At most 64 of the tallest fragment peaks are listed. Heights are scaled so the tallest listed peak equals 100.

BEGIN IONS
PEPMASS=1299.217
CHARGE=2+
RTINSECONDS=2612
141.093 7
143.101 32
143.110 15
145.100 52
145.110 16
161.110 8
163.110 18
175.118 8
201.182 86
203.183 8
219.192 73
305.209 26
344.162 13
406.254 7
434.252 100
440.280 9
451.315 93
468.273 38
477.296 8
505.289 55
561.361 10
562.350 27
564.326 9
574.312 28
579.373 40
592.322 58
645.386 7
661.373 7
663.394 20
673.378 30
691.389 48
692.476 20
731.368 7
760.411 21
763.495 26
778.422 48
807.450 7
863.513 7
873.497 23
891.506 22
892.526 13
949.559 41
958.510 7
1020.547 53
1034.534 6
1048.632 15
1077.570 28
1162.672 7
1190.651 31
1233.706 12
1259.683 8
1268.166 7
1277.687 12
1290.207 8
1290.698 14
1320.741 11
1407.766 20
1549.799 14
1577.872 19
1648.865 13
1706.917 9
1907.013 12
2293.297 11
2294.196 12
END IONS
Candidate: [+304.2054]-EASVSLEGLSSGQVGEAIQK[+304.2054], probability 99%
Modifications: an iTRAQ 8-plex tag on the N-terminus and an iTRAQ 8-plex tag on K20; Molecular formula: C97[13C]14H189N29[15N]2O39; Matched intensity: 67%; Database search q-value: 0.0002; Protein's organism: Penaeus vannamei; Measured neutral mass: 2596.419 Da; Order taken from the database: G12-Q13, G15-E16, A17-I18
Peak annotations:
* 451.32 = y1 +K[+304.2054]
* 579.37 = y2 +Q
* 763.50 = y4 +AI
* 949.56 = y6 +GE
* 1048.63 = y7 +V
* 1233.71 = y9 +GQ
* 1320.74 = y10 +S
* 1407.77 = y11 +S
* 1577.87 = y13 +GL
* 1706.92 = y14 +E
* 434.25 = b1 +[+304.2054]-E
* 505.29 = b2 +A
* 592.32 = b3 +S
* 691.39 = b4 +V
* 778.42 = b5 +S
* 891.51 = b6 +L
* 1020.55 = b7 +E
* 1077.57 = b8 +G
* 1190.65 = b9 +L
* 1277.69 = b10 +S
* 1549.80 = b13 +SGQ
* 1648.87 = b14 +V
* 561.36 = y2-H2O
* 562.35 = y2-NH3
* 574.31 = b3-H2O
* 673.38 = b4-H2O
* 760.41 = b5-H2O
* 873.50 = b6-H2O
* 1259.68 = b10-H2O
* 406.25 = a1
* 477.30 = a2
* 564.33 = a3
* 663.39 = a4
* 863.51 = a6
* 1290.21 = p-H2O^2
* 1290.70 = p-NH3^2
* 305.21 = whole tag

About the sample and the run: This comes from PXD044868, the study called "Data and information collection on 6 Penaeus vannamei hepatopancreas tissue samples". Taxon: Penaeus vannamei. Experimental condition: material: hepatopancreas; treatment: white spot syndrome virus infection; time: 12 h post infection. Proteins were digested with trypsin. Which instrument? Q Exactive HF.